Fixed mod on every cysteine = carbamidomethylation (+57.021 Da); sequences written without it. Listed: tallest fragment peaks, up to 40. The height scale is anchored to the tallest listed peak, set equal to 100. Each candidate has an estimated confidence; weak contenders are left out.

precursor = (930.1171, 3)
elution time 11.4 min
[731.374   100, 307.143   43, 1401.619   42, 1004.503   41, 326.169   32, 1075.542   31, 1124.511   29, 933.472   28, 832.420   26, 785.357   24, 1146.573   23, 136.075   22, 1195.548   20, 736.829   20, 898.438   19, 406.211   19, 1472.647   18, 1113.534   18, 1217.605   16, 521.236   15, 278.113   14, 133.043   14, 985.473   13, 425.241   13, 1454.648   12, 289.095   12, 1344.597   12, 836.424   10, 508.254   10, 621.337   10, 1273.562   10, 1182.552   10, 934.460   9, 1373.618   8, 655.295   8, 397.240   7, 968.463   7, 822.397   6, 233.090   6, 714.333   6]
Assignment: YNPSSHVLSGACAGAVAAAATTPLDVCK (firm)
Mods: only the fixed ones
Elemental formula: C118H190N34O40S2
Theoretical neutral mass: 2787.3320 Da
Mass error: -0.9 ppm
Bond coverage: 19 of 27
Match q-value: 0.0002
Measured neutral mass: 2787.329 Da
Assigned peaks: imm(C(cam)) = 133.043 | imm(Y) = 136.075 | b2 = 278.113 | internal GAC = 289.095 | y2 = 307.143 | internal PLD = 326.169 | y3 = 406.211 | internal PLDV = 425.241 | internal PSSHV = 508.254 | y4 = 521.236 | internal PSSHVL = 621.337 | y6 = 731.374 | b15^2 = 736.829 | b7 = 785.357 | y7 = 832.420 | b8 = 898.438 | y8 = 933.472 | b9 = 985.473 | y9 = 1004.503 | y10 = 1075.542 | b11 = 1113.534 | y11 = 1146.573 | y12 = 1217.605 | b12 = 1273.562 | b13 = 1344.597 | a14 = 1373.618 | b14 = 1401.619 | b15-H2O = 1454.648 | b15 = 1472.647

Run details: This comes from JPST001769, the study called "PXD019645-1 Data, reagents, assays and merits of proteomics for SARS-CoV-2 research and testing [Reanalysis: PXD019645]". The digest was prepared with trypsin. Source instrument: Orbitrap Fusion Lumos.